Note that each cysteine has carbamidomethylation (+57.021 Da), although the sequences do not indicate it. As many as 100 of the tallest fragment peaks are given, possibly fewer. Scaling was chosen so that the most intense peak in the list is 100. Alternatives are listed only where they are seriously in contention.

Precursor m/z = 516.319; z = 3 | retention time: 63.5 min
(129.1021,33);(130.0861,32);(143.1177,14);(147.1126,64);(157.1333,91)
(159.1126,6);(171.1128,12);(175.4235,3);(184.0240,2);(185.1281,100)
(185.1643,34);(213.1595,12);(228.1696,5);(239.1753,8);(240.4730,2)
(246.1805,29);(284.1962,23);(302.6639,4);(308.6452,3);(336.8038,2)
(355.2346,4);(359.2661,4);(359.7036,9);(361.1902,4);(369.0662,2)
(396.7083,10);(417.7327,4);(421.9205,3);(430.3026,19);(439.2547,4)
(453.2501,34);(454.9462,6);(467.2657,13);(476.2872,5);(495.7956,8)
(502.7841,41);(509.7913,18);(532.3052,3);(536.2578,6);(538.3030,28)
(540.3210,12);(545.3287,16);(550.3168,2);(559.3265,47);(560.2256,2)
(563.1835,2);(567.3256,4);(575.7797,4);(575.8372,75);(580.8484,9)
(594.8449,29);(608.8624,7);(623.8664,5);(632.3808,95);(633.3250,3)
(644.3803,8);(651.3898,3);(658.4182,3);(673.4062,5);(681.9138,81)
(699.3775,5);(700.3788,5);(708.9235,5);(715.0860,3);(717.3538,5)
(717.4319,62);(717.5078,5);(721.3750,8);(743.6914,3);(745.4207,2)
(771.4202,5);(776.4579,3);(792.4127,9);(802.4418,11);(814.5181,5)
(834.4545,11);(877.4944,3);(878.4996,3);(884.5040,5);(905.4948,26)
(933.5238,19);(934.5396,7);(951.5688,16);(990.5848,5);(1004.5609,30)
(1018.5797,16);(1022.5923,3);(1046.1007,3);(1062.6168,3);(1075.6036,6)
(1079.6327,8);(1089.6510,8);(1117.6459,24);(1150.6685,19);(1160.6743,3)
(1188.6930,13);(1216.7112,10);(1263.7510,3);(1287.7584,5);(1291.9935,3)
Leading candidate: LAVIAQHRIDALVK (very high)
Elemental formula: C70H123N21O18
Bonds covered: 13 of 13
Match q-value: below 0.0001
Observed mass: 1545.935 Da
Fragment matches:
129.1021,y1-H2O
130.0861,y1-NH3
143.1177,internal AV-CO
147.1126,y1
157.1333,a2
171.1128,internal AV
185.1281,b2
185.1643,internal VI-CO
213.1595,internal VI
228.1696,y2-H2O
246.1805,y2
284.1962,b3
355.2346,internal AVIA
359.2661,y3
421.9205,y11 3+
430.3026,y4
454.9462,y12 3+
476.2872,y8 2+
540.3210,y9 2+
545.3287,y5
550.3168,b10-H2O 2+
559.3265,b10 2+
567.3256,y10-NH3 2+
575.8372,y10 2+
594.8449,b11 2+
623.8664,y11-NH3 2+
632.3808,y11 2+
651.3898,b12 2+
658.4182,y6
673.4062,y12-NH3 2+
681.9138,y12 2+
708.9235,y13-NH3 2+
717.4319,y13 2+
814.5181,y7
934.5396,y8-NH3
951.5688,y8
1079.6327,y9
1089.6510,a10
1117.6459,b10
1150.6685,y10
1188.6930,b11
1263.7510,y11

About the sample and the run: The origin of the sample is Trichoplusia ni. Sample details: strain: High Five cells; material: purified recombinant human UBR4/KCMF1/CALM1 complex with copurified insect proteins; extract: HisTrap affinity and size-exclusion purification. Proteins were cut into peptides with trypsin. Instrument: Orbitrap Exploris 480 (fragmentation by HCD).